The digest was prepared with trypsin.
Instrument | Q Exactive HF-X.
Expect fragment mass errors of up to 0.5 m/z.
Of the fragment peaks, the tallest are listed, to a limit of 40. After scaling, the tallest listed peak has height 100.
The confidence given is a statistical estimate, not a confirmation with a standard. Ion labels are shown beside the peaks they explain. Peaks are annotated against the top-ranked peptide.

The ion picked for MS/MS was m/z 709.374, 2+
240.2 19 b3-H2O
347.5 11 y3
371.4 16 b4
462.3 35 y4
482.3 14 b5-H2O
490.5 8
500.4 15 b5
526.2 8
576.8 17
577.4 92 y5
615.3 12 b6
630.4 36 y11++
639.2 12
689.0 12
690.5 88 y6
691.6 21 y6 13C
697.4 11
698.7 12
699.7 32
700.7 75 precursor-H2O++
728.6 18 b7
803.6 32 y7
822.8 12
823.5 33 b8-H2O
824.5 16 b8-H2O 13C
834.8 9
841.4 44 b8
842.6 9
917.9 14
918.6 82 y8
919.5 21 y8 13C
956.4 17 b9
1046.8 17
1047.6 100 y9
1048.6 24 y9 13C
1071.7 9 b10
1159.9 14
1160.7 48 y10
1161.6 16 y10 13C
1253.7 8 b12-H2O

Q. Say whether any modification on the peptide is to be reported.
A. No.

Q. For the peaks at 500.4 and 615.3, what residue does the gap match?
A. With a residue mass of 115.0, aspartate (D) matches the gap of 114.9.

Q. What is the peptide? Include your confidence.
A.
* ASVLEDLIDDSLK (firm, 99%)

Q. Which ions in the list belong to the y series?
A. y3, y4, y5, y6, y7, y8, y9, y10 and y11.

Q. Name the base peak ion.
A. The identity of the m/z 1047.6 peak is y9: the last 9 residues (EDLIDDSLK), charge 1+.